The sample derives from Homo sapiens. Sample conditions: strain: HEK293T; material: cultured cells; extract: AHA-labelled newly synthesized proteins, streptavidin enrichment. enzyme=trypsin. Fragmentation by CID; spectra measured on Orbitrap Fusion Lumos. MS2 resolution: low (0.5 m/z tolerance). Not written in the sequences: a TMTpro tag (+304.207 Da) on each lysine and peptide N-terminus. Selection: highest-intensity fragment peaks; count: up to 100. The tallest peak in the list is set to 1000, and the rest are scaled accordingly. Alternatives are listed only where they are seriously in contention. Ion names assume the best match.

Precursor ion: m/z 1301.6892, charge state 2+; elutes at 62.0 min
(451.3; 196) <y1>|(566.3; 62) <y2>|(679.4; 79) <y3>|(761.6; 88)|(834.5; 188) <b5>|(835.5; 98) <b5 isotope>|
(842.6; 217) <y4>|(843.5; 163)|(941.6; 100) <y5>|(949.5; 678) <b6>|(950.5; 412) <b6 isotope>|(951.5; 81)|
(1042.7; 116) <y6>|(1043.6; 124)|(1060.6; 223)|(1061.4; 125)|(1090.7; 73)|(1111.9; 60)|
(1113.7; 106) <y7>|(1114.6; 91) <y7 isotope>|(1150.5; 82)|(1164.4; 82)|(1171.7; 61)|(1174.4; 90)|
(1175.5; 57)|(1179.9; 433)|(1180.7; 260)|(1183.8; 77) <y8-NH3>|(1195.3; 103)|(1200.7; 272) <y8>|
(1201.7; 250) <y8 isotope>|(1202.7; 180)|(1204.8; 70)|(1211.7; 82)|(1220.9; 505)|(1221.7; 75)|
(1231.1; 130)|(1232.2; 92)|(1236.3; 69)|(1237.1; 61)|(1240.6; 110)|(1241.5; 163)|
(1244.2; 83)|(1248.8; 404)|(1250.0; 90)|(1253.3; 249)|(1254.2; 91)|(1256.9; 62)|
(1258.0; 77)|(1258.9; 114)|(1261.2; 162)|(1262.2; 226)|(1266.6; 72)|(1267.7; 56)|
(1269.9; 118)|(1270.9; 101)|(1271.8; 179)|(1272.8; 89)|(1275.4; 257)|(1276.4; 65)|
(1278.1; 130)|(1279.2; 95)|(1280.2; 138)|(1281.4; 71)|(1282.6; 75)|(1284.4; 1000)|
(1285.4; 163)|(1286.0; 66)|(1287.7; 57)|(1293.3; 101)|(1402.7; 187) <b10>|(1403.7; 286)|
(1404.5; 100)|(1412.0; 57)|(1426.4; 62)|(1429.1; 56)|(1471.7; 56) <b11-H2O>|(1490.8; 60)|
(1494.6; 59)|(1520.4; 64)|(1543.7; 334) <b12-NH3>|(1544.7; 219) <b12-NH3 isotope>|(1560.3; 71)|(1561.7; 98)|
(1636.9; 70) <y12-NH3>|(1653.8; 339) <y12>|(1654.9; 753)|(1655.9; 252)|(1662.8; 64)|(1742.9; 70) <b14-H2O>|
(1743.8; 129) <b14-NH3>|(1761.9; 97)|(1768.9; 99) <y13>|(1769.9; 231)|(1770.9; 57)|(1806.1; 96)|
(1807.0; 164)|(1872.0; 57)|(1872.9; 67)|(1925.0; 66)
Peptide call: ALTEDDPQEVSATVYLDK - 0.99
Formula: C102[13C]14H186N22[15N]4O40 | Monoisotopic mass: 2601.3671 Da | Explained intensity: 29% | Order taken from the database: A1-D5, P7-V10